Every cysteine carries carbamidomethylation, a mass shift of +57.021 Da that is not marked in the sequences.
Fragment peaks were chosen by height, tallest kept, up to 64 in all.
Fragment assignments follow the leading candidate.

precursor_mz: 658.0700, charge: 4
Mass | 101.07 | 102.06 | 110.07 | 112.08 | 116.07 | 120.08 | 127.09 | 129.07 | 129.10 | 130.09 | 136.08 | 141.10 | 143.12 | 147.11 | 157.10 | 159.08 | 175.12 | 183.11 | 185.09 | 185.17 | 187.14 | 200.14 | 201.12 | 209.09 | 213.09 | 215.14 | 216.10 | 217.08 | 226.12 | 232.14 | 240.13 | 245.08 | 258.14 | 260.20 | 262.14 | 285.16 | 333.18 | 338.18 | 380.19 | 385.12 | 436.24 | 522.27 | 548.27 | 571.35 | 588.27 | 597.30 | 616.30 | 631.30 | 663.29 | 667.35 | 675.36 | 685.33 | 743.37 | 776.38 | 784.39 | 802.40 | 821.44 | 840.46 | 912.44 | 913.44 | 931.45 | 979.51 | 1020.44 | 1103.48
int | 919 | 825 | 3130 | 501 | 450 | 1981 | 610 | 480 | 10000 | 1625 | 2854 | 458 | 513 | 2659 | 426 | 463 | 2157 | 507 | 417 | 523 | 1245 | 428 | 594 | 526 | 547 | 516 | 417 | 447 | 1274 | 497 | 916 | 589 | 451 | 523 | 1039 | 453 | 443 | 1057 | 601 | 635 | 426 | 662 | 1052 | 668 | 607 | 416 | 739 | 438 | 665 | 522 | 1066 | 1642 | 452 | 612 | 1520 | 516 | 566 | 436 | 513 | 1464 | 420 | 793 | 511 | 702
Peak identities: imm. E (102.06) | imm. H (110.07) | y1-H2O (129.10) | y1-NH3 (130.09) | y1 (147.11) | b2-H2O (240.13) | b2 (258.14) | y2 (262.14) | y3 (333.18) | int IEH (380.19) | b7^2+ (436.24) | y5 (548.27) | b5-NH3 (597.30) | y6 (663.29) | b11^2+ (675.36) | b6 (743.37) | y7 (776.38) | y9 (1020.44) | y10-CH4SO (1103.48)
Match: KENKNEKVIEHIM(ox)EDLDTNADK
Probability: 90%
Explained intensity: 44%; Protein match: Protein S100-A9 (S100A9, P06702); Organism: Homo sapiens; Measured neutral mass: 2628.251 Da; Stretches of unproven order: K1-E2, N3-E6, V8-H11, I12-M13, E14-D15, T18-N19

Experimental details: Species: Homo sapiens. Digestion enzyme: trypsin. Fragmentation by HCD.